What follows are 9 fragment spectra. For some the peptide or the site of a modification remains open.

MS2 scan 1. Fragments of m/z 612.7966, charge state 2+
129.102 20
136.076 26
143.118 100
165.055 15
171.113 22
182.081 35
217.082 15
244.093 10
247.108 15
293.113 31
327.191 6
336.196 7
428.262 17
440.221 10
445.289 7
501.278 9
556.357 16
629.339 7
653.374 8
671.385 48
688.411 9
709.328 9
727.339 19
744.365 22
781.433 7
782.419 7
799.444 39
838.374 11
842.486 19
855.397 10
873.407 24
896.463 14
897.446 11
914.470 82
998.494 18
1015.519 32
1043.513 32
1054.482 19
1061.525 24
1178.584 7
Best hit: GITRKDQDEY [very strong]
Explained peaks:
129.102 20 none
136.076 26 imm(Y)
143.118 100 a2
165.055 15 none
171.113 22 b2
182.081 35 y1
217.082 15 none
244.093 10 internal DQ
247.108 15 none
293.113 31 y2-18
327.191 6 b6-18(2+)
336.196 7 b6(2+)
428.262 17 b4
440.221 10 none
445.289 7 none
501.278 9 internal TRKD
556.357 16 b5
629.339 7 none
653.374 8 b6-18
671.385 48 b6
688.411 9 none
709.328 9 none
727.339 19 none
744.365 22 none
781.433 7 b7-18
782.419 7 b7-17
799.444 39 b7
838.374 11 none
842.486 19 none
855.397 10 none
873.407 24 none
896.463 14 b8-18
897.446 11 b8-17
914.470 82 b8
998.494 18 none
1015.519 32 a9
1043.513 32 b9
1054.482 19 y8
1061.525 24 none
1178.584 7 none

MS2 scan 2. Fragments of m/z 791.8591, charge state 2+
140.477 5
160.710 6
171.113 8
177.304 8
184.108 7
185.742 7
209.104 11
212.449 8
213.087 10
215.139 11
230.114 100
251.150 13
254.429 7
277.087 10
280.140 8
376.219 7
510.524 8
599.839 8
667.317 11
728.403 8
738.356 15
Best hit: AHAASTQAAAATDDAPN [strong]
Explained peaks:
140.477 5 none
160.710 6 none
171.113 8 none
177.304 8 none
184.108 7 none
185.742 7 none
209.104 11 b2
212.449 8 none
213.087 10 y2-17
215.139 11 none
230.114 100 y2
251.150 13 none
254.429 7 none
277.087 10 none
280.140 8 b3
376.219 7 none
510.524 8 none
599.839 8 none
667.317 11 b7
728.403 8 none
738.356 15 b8

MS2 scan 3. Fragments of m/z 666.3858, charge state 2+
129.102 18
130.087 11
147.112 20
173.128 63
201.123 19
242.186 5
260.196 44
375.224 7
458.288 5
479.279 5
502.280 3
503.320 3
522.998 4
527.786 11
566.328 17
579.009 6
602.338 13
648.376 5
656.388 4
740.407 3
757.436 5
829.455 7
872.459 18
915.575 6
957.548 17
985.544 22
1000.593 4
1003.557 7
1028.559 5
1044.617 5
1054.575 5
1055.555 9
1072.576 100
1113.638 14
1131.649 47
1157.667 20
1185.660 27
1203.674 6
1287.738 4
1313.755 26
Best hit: TVSEQRKKDIK [very strong]
Explained peaks:
129.102 18 y1-18
130.087 11 y1-17
147.112 20 y1
173.128 63 a2
201.123 19 b2
242.186 5 y2-18
260.196 44 y2
375.224 7 y3
458.288 5 y7(2+)
479.279 5 b8(2+)
502.280 3 none
503.320 3 y4
522.998 4 none
527.786 11 b9-18(2+)
566.328 17 y9(2+)
579.009 6 none
602.338 13 none
648.376 5 none
656.388 4 none
740.407 3 none
757.436 5 none
829.455 7 b7
872.459 18 none
915.575 6 y7
957.548 17 b8
985.544 22 none
1000.593 4 none
1003.557 7 none
1028.559 5 none
1044.617 5 y8
1054.575 5 b9-18
1055.555 9 b9-17
1072.576 100 b9
1113.638 14 y9-18
1131.649 47 y9
1157.667 20 a10
1185.660 27 b10
1203.674 6 none
1287.738 4 none
1313.755 26 none

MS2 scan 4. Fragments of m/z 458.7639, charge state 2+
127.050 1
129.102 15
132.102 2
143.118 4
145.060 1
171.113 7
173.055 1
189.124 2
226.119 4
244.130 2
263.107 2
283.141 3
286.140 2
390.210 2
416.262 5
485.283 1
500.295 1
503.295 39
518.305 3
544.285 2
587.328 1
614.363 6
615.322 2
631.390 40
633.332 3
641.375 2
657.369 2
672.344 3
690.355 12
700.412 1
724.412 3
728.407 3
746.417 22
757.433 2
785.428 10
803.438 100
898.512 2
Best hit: IGDKSRAGL [very strong]
Explained peaks:
127.050 1 none
129.102 15 none
132.102 2 y1
143.118 4 a2
145.060 1 internal GD-28
171.113 7 b2
173.055 1 internal GD
189.124 2 y2
226.119 4 none
244.130 2 internal DK
263.107 2 none
283.141 3 none
286.140 2 b3
390.210 2 none
416.262 5 y4
485.283 1 y5-18
500.295 1 none
503.295 39 y5
518.305 3 none
544.285 2 none
587.328 1 none
614.363 6 y6-17
615.322 2 none
631.390 40 y6
633.332 3 none
641.375 2 none
657.369 2 b6
672.344 3 none
690.355 12 none
700.412 1 a7
724.412 3 none
728.407 3 b7
746.417 22 y7
757.433 2 a8
785.428 10 b8
803.438 100 y8
898.512 2 none

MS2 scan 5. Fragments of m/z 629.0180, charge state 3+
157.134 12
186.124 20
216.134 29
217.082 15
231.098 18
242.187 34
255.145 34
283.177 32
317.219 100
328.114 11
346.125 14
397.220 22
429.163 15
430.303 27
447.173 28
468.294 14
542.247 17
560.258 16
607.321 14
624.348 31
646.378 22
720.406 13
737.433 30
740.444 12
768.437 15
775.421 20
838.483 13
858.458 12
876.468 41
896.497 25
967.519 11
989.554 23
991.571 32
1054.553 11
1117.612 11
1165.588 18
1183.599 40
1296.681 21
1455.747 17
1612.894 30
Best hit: GSKPGKNVQLTESEIKGL [strong]
Explained peaks:
157.134 12 none
186.124 20 internal GK
216.134 29 internal SK
217.082 15 internal ES
231.098 18 internal TE
242.187 34 internal IK
255.145 34 b3-18
283.177 32 internal KPG
317.219 100 y3
328.114 11 internal ESE-18
346.125 14 internal ESE
397.220 22 internal PGKN
429.163 15 none
430.303 27 y4
447.173 28 internal TESE
468.294 14 none
542.247 17 none
560.258 16 none
607.321 14 none
624.348 31 internal PGKNVQ
646.378 22 y6
720.406 13 none
737.433 30 none
740.444 12 a8
768.437 15 b8
775.421 20 y7
838.483 13 none
858.458 12 y8-18
876.468 41 y8
896.497 25 b9
967.519 11 none
989.554 23 y9
991.571 32 b10-18
1054.553 11 none
1117.612 11 y10
1165.588 18 none
1183.599 40 none
1296.681 21 none
1455.747 17 b14
1612.894 30 y15

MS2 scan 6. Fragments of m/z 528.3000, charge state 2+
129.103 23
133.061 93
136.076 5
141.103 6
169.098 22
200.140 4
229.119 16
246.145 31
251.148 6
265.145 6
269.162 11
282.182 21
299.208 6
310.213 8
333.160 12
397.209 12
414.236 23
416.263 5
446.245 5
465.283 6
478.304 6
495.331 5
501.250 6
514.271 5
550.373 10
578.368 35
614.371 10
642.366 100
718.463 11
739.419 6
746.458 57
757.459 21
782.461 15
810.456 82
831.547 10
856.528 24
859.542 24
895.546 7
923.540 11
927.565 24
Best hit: KGM[Oxidation]PVLPALN [very strong]
Explained peaks:
129.103 23 none
133.061 93 y1
136.076 5 none
141.103 6 none
169.098 22 b2-17
200.140 4 none
229.119 16 y2-17
246.145 31 y2
251.148 6 none
265.145 6 b5(2+)
269.162 11 b3-64
282.182 21 internal LPA
299.208 6 none
310.213 8 internal PVL
333.160 12 b3
397.209 12 y4-17
414.236 23 y4
416.263 5 none
446.245 5 none
465.283 6 b5-64
478.304 6 internal PVLPA
495.331 5 none
501.250 6 none
514.271 5 none
550.373 10 none
578.368 35 b6-64
614.371 10 a6
642.366 100 b6
718.463 11 none
739.419 6 b7
746.458 57 b8-64
757.459 21 none
782.461 15 a8
810.456 82 b8
831.547 10 none
856.528 24 none
859.542 24 b9-64
895.546 7 a9
923.540 11 b9
927.565 24 none

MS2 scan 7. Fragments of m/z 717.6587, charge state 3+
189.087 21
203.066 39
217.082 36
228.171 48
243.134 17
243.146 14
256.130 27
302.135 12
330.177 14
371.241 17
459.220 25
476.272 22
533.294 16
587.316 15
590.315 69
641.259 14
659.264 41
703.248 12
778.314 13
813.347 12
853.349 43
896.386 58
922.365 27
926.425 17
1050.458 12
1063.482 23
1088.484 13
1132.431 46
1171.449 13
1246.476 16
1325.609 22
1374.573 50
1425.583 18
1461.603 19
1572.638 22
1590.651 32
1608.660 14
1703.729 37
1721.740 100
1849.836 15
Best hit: SDVKPGTSSGGDHGC[Trioxidation]KGGKSEL [weak]
Explained peaks:
189.087 21 none
203.066 39 b2
217.082 36 none
228.171 48 none
243.134 17 y2-18
243.146 14 internal KGG
256.130 27 internal PGT
302.135 12 b3
330.177 14 internal GGKS
371.241 17 internal KGGK
459.220 25 none
476.272 22 y4
533.294 16 y5
587.316 15 none
590.315 69 y6
641.259 14 none
659.264 41 none
703.248 12 none
778.314 13 none
813.347 12 none
853.349 43 none
896.386 58 none
922.365 27 none
926.425 17 y9
1050.458 12 none
1063.482 23 y10
1088.484 13 b12
1132.431 46 none
1171.449 13 none
1246.476 16 none
1325.609 22 none
1374.573 50 none
1425.583 18 none
1461.603 19 none
1572.638 22 none
1590.651 32 none
1608.660 14 none
1703.729 37 y18-18
1721.740 100 y18
1849.836 15 y19

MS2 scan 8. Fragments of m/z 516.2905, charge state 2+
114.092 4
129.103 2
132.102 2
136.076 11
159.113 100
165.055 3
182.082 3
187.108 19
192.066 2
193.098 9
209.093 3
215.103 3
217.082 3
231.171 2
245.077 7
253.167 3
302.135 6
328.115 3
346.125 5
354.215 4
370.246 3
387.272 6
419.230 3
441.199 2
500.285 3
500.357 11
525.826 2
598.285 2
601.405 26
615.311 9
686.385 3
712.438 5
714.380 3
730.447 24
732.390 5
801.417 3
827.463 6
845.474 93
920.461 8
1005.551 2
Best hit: SVDETLRLV [moderate] or SVDETLRVL [very weak]
Explained peaks for the first candidate:
114.092 4 none
129.103 2 none
132.102 2 none
136.076 11 none
159.113 100 a2
165.055 3 none
182.082 3 none
187.108 19 b2
192.066 2 none
193.098 9 none
209.093 3 none
215.103 3 internal VD
217.082 3 internal DE-28
231.171 2 y2
245.077 7 internal DE
253.167 3 none
302.135 6 b3
328.115 3 internal DET-18
346.125 5 internal DET
354.215 4 none
370.246 3 y3-17
387.272 6 y3
419.230 3 none
441.199 2 none
500.285 3 internal ETLR
500.357 11 y4
525.826 2 none
598.285 2 none
601.405 26 y5
615.311 9 none
686.385 3 none
712.438 5 y6-18
714.380 3 none
730.447 24 y6
732.390 5 none
801.417 3 b7
827.463 6 y7-18
845.474 93 y7
920.461 8 none
1005.551 2 none

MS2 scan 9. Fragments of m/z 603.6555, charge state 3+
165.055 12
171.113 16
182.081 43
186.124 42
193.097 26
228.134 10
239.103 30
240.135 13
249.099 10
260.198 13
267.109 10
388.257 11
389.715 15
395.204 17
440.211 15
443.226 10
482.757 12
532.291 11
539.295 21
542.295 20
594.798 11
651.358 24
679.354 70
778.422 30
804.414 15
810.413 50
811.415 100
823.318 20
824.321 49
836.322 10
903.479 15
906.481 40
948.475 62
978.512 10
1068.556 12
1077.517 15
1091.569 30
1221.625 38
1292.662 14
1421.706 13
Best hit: GADKAVHVQVTDAEAGKL [very strong]
Explained peaks:
165.055 12 none
171.113 16 none
182.081 43 none
186.124 42 none
193.097 26 none
228.134 10 none
239.103 30 none
240.135 13 none
249.099 10 none
260.198 13 y2
267.109 10 none
388.257 11 y4
389.715 15 b8(2+)
395.204 17 none
440.211 15 none
443.226 10 b5
482.757 12 none
532.291 11 none
539.295 21 none
542.295 20 b6
594.798 11 none
651.358 24 a7
679.354 70 b7
778.422 30 b8
804.414 15 y8
810.413 50 none
811.415 100 none
823.318 20 none
824.321 49 none
836.322 10 none
903.479 15 y9
906.481 40 b9
948.475 62 none
978.512 10 none
1068.556 12 none
1077.517 15 none
1091.569 30 none
1221.625 38 b12
1292.662 14 b13
1421.706 13 b14

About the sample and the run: Origin (species): Caenorhabditis elegans. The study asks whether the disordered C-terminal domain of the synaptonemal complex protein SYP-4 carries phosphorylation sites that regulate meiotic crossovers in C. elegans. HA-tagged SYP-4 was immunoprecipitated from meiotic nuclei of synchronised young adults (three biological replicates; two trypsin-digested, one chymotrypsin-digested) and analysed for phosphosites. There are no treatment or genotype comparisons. Proteolytic enzyme: chymotrypsin.